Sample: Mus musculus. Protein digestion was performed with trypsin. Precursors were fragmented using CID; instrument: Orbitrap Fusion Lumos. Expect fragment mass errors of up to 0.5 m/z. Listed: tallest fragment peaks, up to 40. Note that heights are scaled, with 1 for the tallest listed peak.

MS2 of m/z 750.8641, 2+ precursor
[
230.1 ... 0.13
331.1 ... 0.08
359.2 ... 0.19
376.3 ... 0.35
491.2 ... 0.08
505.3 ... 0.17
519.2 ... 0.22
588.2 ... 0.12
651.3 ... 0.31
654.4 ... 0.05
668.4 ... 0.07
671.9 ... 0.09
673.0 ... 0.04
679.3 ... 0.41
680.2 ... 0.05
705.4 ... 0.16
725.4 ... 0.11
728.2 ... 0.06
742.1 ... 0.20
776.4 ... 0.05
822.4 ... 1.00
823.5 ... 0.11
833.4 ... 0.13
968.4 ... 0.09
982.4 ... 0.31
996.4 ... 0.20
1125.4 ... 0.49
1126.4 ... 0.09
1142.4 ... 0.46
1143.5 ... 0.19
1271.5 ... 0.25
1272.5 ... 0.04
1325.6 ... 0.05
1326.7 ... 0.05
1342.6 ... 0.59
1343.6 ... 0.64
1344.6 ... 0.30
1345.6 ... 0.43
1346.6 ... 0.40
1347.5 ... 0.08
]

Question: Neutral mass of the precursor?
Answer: Using (m/z − 1.00728) × 2, the mass is 1499.714 Da.

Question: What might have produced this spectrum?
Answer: (+229.16)-EC(+57.02)C(+57.02)PGYEK(+229.16) [confident, 99%]

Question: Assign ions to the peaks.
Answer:
mz,ion
331.1,a1
359.2,b1
376.3,y1
491.2,a2
505.3,y2
519.2,b2
651.3,a3
668.4,y3
679.3,b3
680.2,b3 iso1
725.4,y4
742.1,parent-H2O++
776.4,b4
822.4,y5
823.5,y5 iso1
833.4,b5
968.4,a6
982.4,y6
996.4,b6
1125.4,b7
1126.4,b7 iso1
1142.4,y7
1143.5,y7 iso1

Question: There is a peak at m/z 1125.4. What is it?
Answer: mz=1125.4; ion=b7; description=the first 7 residues (ECCPGYE), charge 1+